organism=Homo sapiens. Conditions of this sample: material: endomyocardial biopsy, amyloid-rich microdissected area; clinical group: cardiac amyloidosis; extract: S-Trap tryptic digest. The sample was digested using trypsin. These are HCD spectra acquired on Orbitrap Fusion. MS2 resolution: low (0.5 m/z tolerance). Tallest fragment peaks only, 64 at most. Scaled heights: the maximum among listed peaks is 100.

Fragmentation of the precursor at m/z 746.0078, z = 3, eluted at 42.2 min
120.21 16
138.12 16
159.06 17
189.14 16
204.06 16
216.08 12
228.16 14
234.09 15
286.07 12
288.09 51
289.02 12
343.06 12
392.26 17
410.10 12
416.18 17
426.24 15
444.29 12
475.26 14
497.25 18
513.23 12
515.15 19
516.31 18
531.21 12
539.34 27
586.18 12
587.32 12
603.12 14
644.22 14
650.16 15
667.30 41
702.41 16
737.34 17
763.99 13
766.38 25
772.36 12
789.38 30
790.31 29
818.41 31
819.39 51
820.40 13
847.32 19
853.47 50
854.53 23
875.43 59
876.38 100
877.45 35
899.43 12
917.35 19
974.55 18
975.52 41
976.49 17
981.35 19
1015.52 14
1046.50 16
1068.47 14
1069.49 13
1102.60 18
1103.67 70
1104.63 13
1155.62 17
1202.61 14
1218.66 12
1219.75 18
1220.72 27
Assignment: TSGDTSLQGSFSSQSVQM[+15.9949]SASK (near certain)
Molecular formula: C89H146N26O39S
Calculated mass: 2234.9961 Da
Mass error: +2.4 ppm
Share of listed intensity explained: 35%
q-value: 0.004
Protein match: Titin (TTN, Q8WZ42)
Protein positions: 34165-34186
Organism: Homo sapiens
Peak assignments:
- immonium F, 120.21
- b2, 189.14
- y2-H2O, 216.08
- b3-H2O, 228.16
- y2, 234.09
- y3-NH3, 288.09
- b4-H2O, 343.06
- y4, 392.26
- b6-H2O, 531.21
- y5, 539.34
- b7-H2O, 644.22
- y6, 667.30
- y7, 766.38
- b8-H2O, 772.36
- a9, 819.39
- b9, 847.32
- y8, 853.47
- y8 13C, 854.53
- b10-NH3, 917.35
- y9, 981.35
- y10, 1068.47
- y11, 1155.62